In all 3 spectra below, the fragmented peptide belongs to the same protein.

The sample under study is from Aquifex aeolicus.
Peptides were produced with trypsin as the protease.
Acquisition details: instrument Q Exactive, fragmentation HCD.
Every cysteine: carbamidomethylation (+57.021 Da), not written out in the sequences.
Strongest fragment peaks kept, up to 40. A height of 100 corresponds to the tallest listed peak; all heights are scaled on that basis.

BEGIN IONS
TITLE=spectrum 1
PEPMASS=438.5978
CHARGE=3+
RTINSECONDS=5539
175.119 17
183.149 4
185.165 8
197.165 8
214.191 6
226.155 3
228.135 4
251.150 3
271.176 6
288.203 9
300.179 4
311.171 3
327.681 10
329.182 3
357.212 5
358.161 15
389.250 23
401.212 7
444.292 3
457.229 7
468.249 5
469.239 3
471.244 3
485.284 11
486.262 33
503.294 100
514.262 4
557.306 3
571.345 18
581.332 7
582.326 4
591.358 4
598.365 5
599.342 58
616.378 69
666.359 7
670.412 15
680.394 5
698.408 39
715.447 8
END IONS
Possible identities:
* KIDELVINTIR, 0.99
Assigned peaks: y4 (503.294), y5 (616.378), b5 (599.342), b6 (698.408), y3 (389.250), a5 (571.345), y1 (175.119), internal IDE (358.161), a6 (670.412), y4-H2O (485.284), y2 (288.203), y6 (715.447), b5-H2O (581.332), internal DELV (457.229), a2 (214.191), y2-NH3 (271.176), b4-H2O (468.249), b6-H2O (680.394), y5-H2O (598.365), b3 (357.212), internal IN (228.135), internal IDEL (471.244), internal INT (329.182), internal INT-H2O (311.171)

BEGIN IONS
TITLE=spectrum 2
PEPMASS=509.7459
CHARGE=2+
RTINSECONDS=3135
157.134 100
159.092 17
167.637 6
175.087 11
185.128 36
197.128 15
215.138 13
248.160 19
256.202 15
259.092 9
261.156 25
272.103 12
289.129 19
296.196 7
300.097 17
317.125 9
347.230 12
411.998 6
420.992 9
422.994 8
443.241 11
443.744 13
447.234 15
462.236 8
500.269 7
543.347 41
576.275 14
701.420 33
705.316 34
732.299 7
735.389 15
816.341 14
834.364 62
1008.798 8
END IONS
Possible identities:
* ALEEEWNK, 0.99
Assigned peaks: a2 (157.134), y6 (834.364), b2 (185.128), y5 (705.316), y2 (261.156), immonium W (159.092), y3 (447.234), y4 (576.275), y6-H2O (816.341), internal EE (259.092)

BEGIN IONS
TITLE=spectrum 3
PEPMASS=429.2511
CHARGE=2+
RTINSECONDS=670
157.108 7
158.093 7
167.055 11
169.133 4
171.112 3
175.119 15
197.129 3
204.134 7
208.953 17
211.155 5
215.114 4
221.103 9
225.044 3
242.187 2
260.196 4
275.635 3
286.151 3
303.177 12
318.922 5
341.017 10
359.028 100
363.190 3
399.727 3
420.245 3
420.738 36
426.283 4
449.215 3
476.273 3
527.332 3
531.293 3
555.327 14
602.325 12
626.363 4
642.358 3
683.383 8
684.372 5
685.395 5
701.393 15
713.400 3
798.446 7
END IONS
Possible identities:
* RVAVEAGR, 0.99
Assigned peaks: precursor-NH3^2+ (420.738), y1 (175.119), y7 (701.393), b5 (555.327), y3 (303.177), y6 (602.325), b7 (683.383), y1-NH3 (158.093), y1-H2O (157.108), y7-NH3 (684.372), b6 (626.363), y2-NH3 (215.114), b4 (426.283), precursor-H2O^2+ (420.245), a5 (527.332), y5 (531.293), y3-NH3 (286.151)

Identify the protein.
Transketolase (tkt, O67642).

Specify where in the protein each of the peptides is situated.
KIDELVINTIR (32-42), ALEEEWNK (331-338), RVAVEAGR (632-639).

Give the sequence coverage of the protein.
The peptides include 27 of the 689 residues of the protein (4%).